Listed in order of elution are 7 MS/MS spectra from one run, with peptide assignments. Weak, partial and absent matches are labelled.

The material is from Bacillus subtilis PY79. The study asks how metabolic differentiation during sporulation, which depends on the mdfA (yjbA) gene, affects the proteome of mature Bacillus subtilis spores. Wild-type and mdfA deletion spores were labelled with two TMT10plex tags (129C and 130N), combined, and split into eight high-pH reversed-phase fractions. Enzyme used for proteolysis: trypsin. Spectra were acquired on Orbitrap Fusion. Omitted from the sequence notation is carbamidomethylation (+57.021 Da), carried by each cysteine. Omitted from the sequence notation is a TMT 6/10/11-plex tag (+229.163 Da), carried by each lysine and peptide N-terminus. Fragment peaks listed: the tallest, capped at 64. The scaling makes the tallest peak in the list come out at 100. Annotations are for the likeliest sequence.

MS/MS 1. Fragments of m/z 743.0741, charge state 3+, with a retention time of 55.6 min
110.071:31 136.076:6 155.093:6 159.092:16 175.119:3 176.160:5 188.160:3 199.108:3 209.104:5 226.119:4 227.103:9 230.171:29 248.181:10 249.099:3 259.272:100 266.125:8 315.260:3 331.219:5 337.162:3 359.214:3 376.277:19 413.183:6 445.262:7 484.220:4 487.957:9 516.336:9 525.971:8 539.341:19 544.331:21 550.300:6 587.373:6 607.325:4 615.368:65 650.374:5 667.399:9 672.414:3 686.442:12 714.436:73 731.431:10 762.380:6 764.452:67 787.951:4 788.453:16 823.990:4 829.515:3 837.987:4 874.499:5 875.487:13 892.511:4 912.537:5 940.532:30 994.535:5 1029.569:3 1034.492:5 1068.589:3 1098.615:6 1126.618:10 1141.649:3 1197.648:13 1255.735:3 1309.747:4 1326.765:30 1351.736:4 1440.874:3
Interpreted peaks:
- 376.277: y1 +K
- 539.341: y2 +Y
- 667.399: y3 +Q
- 764.452: y4 +P
- 892.511: y5 +Q
- 1029.569: y6 +H
- 331.219: b1 +T
- 445.262: b3 +GG
- 544.331: b4 +V
- 615.368: b5 +A
- 714.436: b6 +V
- 940.532: b8 +PE
- 1126.618: b9 +W
- 1197.648: b10 +A
- 650.374: y3-NH3
- 875.487: y5-NH3
- 516.336: a4
- 587.373: a5
- 686.442: a6
- 912.537: a8
- 1098.615: a9
- 199.108: internal-PE-CO
- 209.104: internal-AH
- 226.119: internal-QP
- 227.103: internal-PE
- 266.125: internal-HQ
- 337.162: internal-AHQ
- 413.183: internal-PEW
- 484.220: internal-PEWA
- 110.071: Imm-H
- 136.076: Imm-Y
- 159.092: Imm-W
- 230.171: intact tag
Call: TGGVAVPEWAHQPQYK via the M+1 peak
Estimated confidence: very high
Calculated mass: 2225.1999 Da
Intensity explained: 65%
Cleavages seen: 13 of 15
Observed mass: 2226.200 Da (M+1 peak)

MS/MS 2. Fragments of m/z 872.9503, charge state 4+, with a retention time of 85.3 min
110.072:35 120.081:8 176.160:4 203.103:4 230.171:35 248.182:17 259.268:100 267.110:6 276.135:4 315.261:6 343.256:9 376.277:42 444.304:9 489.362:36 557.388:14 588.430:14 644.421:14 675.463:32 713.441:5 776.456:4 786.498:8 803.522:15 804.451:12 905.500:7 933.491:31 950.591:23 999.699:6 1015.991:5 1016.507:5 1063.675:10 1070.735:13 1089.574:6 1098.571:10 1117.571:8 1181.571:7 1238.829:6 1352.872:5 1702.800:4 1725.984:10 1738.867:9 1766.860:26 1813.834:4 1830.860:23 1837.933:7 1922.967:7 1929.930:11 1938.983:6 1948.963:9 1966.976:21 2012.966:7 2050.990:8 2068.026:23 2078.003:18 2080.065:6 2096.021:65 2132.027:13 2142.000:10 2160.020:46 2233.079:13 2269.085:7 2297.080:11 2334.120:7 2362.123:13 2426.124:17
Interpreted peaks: no ion series assigned
Call: unknown
Observed mass: 3487.772 Da

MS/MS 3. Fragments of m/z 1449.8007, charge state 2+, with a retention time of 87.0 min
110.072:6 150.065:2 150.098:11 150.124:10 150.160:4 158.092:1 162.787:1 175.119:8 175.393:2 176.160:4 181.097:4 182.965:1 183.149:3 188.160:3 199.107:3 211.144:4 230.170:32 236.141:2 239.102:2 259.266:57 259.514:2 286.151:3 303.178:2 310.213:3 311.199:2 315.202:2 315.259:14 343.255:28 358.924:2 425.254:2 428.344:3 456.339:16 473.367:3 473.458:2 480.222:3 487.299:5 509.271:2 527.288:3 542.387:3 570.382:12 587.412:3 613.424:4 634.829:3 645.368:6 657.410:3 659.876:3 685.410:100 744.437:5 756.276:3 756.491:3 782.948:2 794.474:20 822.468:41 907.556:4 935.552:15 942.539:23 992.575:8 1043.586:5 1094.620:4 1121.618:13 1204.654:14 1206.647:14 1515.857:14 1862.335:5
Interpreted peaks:
- 175.119: y1 +R
- 303.178: y2 +Q
- 487.299: y4 +AI
- 645.368: y6 +GT
- 744.437: y7 +V
- 942.539: y9 +PT
- 1043.586: y10 +T
- 1206.647: y11 +Y
- 1515.857: y14 +PIV
- 343.255: b1 +L
- 456.339: b2 +L
- 570.382: b3 +N
- 685.410: b4 +D
- 822.468: b5 +H
- 935.552: b6 +L
- 992.575: b7 +G
- 1121.618: b8 +E
- 158.092: y1-NH3
- 286.151: y2-NH3
- 1204.654: b9-CH4SO
- 315.259: a1
- 428.344: a2
- 542.387: a3
- 657.410: a4
- 794.474: a5
- 907.556: a6
- 181.097: internal-TP-H2O
- 183.149: internal-LP-CO
- 199.107: internal-TP
- 211.144: internal-LP
- 310.213: internal-PIV
- 480.222: internal-LNDH
- 110.072: Imm-H
- 230.170: intact tag
Call: LLNDHLGEM(+15.99)LPIVYTPTVGTAIQR via the M+2 peak
Estimated confidence: very high
Calculated mass: 2895.5731 Da
Intensity explained: 75%
Cleavages seen: 17 of 23
Observed mass: 2897.587 Da (M+2 peak)

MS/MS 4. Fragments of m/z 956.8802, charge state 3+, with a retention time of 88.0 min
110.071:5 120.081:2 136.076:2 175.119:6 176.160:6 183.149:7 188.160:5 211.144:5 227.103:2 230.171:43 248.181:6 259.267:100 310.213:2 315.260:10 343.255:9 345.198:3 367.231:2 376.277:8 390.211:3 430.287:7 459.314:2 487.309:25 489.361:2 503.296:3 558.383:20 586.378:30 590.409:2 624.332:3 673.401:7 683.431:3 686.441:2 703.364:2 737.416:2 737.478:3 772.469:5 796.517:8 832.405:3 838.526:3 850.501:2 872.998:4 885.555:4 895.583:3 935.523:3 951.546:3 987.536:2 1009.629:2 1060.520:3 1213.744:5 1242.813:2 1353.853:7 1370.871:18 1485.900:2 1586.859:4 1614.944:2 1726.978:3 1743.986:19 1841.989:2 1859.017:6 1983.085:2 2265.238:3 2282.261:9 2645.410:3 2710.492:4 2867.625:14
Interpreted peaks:
- 175.119: y1 +R
- 390.211: y3 +TN
- 503.296: y4 +I
- 673.401: y6 +GI
- 772.469: y7 +V
- 885.555: y8 +L
- 1242.813: y9 +K
- 1370.871: y10 +Q
- 1485.900: y11 +D
- 1614.944: y12 +E
- 1743.986: y13 +E
- 2282.261: y18
- 343.255: b1 +I
- 430.287: b2 +S
- 487.309: b3 +G
- 586.378: b4 +V
- 683.431: b5 +P
- 796.517: b6 +I
- 895.583: b7 +V
- 1983.085: b14
- 1353.853: y10-NH3
- 2265.238: y18-NH3
- 315.260: a1
- 459.314: a3
- 558.383: a4
- 2867.625: precursor
- 310.213: internal-VPI
- 230.171: intact tag
Call: ISGVPIVN(+0.98)NEEDQKLVGIITNR via the M+1 peak
Estimated confidence: moderate
Close rivals: ISGVPIVN(+0.98)N(+0.98)EEDQKLVGIITNR - very low
Observed mass: 2867.619 Da (M+1 peak)

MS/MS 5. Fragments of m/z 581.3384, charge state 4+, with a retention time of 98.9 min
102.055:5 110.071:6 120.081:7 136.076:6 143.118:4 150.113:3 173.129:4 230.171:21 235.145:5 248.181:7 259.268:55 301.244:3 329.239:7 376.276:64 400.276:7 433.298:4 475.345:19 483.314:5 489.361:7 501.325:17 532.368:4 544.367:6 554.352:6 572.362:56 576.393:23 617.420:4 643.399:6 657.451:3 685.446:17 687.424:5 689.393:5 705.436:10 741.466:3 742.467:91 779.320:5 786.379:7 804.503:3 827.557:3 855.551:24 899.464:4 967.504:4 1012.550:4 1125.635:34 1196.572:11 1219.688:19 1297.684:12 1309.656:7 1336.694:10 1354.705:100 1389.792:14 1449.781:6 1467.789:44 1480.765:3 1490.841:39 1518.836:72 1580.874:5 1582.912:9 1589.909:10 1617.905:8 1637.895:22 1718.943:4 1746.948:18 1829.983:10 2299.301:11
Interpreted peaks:
- 376.276: y1 +K
- 475.345: y2 +V
- 576.393: y3 +T
- 705.436: y4 +E
- 804.503: y5 +V
- 1012.550: y7 +GE(+21.98)
- 1125.635: y8 +I
- 1297.684: y10 +GD
- 1354.705: y11 +G
- 1467.789: y12 +L
- 1580.874: y13 +L
- 1637.895: y14 +G
- 329.239: b1 +V
- 400.276: b2 +A
- 501.325: b3 +T
- 572.362: b4 +A
- 685.446: b5 +I
- 742.467: b6 +G
- 855.551: b7 +L
- 1518.836: b14
- 1617.905: b15 +V
- 1746.948: b16 +E
- 687.424: y4-H2O
- 1336.694: y11-H2O
- 1449.781: y12-H2O
- 483.314: b3-H2O
- 554.352: b4-H2O
- 1829.983: b17-H2O
- 301.244: a1
- 544.367: a4
- 657.451: a5
- 827.557: a7
- 1490.841: a14
- 1589.909: a15
- 1718.943: a16
- 102.055: Imm-E
- 230.171: intact tag
Call: VATAIGLLGGDIGEVETVK plus a sodium ion in place of a proton (+21.982 Da), site not determined
Estimated confidence: high
Observed mass: 2321.324 Da

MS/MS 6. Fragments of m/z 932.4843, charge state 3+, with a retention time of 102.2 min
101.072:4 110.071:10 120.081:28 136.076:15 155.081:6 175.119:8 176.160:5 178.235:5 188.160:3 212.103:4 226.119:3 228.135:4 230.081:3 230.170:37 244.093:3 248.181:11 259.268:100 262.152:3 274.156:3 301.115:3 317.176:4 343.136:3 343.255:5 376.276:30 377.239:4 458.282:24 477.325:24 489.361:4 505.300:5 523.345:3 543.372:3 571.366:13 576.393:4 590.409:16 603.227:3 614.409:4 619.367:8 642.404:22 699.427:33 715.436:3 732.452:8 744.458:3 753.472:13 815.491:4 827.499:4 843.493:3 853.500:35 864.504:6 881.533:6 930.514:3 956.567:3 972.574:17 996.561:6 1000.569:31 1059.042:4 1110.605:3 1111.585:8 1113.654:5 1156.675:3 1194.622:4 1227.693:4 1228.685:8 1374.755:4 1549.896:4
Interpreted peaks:
- 376.276: y1 +K
- 477.325: y2 +T
- 590.409: y3 +L
- 753.472: y4 +Y
- 377.239: y4^2+
- 881.533: y5 +Q
- 996.561: y6 +N(+0.98)
- 1111.585: y7 +N(+0.98)
- 343.255: b1 +L
- 458.282: b2 +D
- 571.366: b3 +I
- 642.404: b4 +A
- 699.427: b5 +G
- 853.500: b7 +PG
- 1000.569: b8 +F
- 1113.654: b9 +I
- 1227.693: b10 +N
- 1374.755: b11 +F
- 864.504: y5-NH3
- 1194.622: y8-CH4SO
- 543.372: a3
- 614.409: a4
- 972.574: a8
- 155.081: internal-GP
- 212.103: internal-GPG
- 226.119: internal-AGP
- 228.135: internal-IN
- 244.093: internal-N(+0.98)Q
- 101.072: Imm-Q
- 120.081: Imm-F
- 136.076: Imm-Y
- 230.170: intact tag
Call: LDIAGPGFINFYM(+15.99)N(+0.98)N(+0.98)QYLTK
Estimated confidence: high
Close rivals: LDIAGPGFIN(+0.98)FYM(+15.99)NN(+0.98)QYLTK - very low; LDIAGPGFINFYM(+15.99)NN(+0.98)QYLTK via the M+1 peak - very low
Calculated mass: 2794.4294 Da
Error: +0.6 ppm
Intensity explained: 63%
Cleavages seen: 17 of 19
Observed mass: 2794.431 Da

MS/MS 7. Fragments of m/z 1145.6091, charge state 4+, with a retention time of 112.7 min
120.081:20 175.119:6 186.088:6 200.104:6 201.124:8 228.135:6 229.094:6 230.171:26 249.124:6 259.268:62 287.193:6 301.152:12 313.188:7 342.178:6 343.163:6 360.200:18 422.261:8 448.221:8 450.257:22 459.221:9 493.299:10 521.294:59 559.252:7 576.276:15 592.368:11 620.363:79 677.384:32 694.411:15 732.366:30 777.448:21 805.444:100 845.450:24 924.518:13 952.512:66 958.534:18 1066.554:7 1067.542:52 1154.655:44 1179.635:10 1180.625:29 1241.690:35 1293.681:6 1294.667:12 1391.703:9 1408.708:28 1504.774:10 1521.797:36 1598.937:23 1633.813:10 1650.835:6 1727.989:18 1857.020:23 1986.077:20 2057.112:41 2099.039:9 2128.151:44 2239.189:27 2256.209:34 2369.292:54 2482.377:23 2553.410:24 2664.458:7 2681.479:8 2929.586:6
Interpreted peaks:
- 175.119: y1 +R
- 360.200: y4 +GAG
- 576.276: y6 +SE
- 732.366: y8 +GV
- 845.450: y9 +L
- 958.534: y10 +I
- 1154.655: y12 +PV
- 1241.690: y13 +S
- 1598.937: y14 +K
- 1727.989: y15 +E
- 1857.020: y16 +E
- 1986.077: y17 +E
- 2057.112: y18 +A
- 2128.151: y19 +A
- 2256.209: y20 +Q
- 2369.292: y21 +L
- 2482.377: y22 +I
- 2553.410: y23 +A
- 2681.479: y24 +Q
- 2929.586: y26 +FT
- 287.193: b1 +G
- 450.257: b2 +Y
- 521.294: b3 +A
- 620.363: b4 +V
- 677.384: b5 +G
- 805.444: b6 +Q
- 952.512: b7 +F
- 1067.542: b8 +N(+0.98)
- 1180.625: b9 +L
- 1294.667: b10 +N
- 1408.708: b11 +N
- 1521.797: b12 +L
- 1650.835: b13 +E
- 559.252: y6-NH3
- 2239.189: y20-NH3
- 2664.458: y24-NH3
- 1504.774: b12-NH3
- 1633.813: b13-NH3
- 422.261: a2
- 493.299: a3
- 592.368: a4
- 777.448: a6
- 924.518: a7
- 186.088: internal-GQ
- 200.104: internal-QA
- 228.135: internal-LN
- 229.094: internal-NN
- 249.124: internal-FT
- 301.152: internal-TQA
- 313.188: internal-QAI
- 342.178: internal-LNN
- 343.163: internal-N(+0.98)LN
- 448.221: internal-FTQA
- 120.081: Imm-F
- 230.171: intact tag
Call: GYAVGQFN(+0.98)LNNLEFTQAILQAAEEEKSPVILGVSEGAGR
Estimated confidence: high
Close rivals: GYAVGQFNLN(+0.98)NLEFTQAILQAAEEEKSPVILGVSEGAGR - very low
Too few site-determining ions to place the modification firmly.
Calculated mass: 4578.4012 Da
Error: +1.3 ppm
Intensity explained: 90%
Cleavages seen: 32 of 38
Observed mass: 4578.407 Da